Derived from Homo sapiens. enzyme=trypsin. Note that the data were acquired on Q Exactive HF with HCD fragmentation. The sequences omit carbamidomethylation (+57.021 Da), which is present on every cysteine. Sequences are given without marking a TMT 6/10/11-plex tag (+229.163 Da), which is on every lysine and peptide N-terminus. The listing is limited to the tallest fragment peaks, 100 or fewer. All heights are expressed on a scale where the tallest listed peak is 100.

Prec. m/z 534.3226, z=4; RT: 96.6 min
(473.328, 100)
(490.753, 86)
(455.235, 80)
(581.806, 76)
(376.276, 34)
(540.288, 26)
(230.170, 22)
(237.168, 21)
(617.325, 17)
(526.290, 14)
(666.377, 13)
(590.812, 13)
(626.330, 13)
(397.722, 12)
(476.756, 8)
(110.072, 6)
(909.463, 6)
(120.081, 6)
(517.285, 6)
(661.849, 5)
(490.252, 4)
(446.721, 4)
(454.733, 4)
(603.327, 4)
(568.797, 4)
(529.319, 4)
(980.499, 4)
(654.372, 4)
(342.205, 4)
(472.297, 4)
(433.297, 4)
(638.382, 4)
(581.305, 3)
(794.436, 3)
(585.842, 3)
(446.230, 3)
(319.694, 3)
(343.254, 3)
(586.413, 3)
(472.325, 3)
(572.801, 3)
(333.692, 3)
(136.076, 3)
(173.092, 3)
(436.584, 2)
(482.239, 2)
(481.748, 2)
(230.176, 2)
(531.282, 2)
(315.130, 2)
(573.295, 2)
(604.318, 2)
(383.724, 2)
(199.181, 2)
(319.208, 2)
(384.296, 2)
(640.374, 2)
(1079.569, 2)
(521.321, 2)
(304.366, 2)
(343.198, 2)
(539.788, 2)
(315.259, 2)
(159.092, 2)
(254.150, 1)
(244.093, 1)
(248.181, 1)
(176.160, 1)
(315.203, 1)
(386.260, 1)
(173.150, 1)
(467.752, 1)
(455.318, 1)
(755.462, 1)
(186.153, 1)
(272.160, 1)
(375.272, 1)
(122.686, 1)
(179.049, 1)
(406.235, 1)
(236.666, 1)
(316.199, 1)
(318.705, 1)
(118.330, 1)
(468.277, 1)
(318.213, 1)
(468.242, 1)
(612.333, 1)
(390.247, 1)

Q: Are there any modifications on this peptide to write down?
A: The answer is no.

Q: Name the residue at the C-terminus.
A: Lysine [K].

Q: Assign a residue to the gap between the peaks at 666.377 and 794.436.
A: The interval measures 128.059 and matches glutamine (Q), residue mass 128.059.

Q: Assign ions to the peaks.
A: 376.276 y1 +K; 473.328 y2 +P; 237.168 y2 2+; 586.413 y3 +I; 343.254 b1 +I; 472.297 b2 +E; 529.319 b3 +G; 666.377 b4 +H; 333.692 b4 2+; 794.436 b5 +Q; 397.722 b5 2+; 909.463 b6 +D; 455.235 b6 2+; 980.499 b7 +A; 490.753 b7 2+; 1079.569 b8 +V; 540.288 b8 2+; 590.812 b9 2+ +T; 626.330 b10 2+ +A; 661.849 b11 2+ +A; 455.318 y2-H2O; 446.230 b6-H2O 2+; 446.721 b6-NH3 2+; 481.748 b7-H2O 2+; 482.239 b7-NH3 2+; 531.282 b8-H2O 2+; 581.806 b9-H2O 2+; 617.325 b10-H2O 2+; 315.259 a1; 638.382 a4; 173.092 int TA; 244.093 int QD; 254.150 int AVT-H2O; 272.160 int AVT; 315.130 int QDA; 343.198 int AVTA; 110.072 immonium H; 230.170 intact tag

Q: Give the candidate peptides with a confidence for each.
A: IEGHQDAVTAALLIPK (99%)

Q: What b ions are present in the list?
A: b1, b2, b3, b4, b5, b6, b7, b8, b9, b10 and b11.

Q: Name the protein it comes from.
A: WD repeat and FYVE domain-containing protein 1 (WDFY1, Q8IWB7), residues 20 to 35.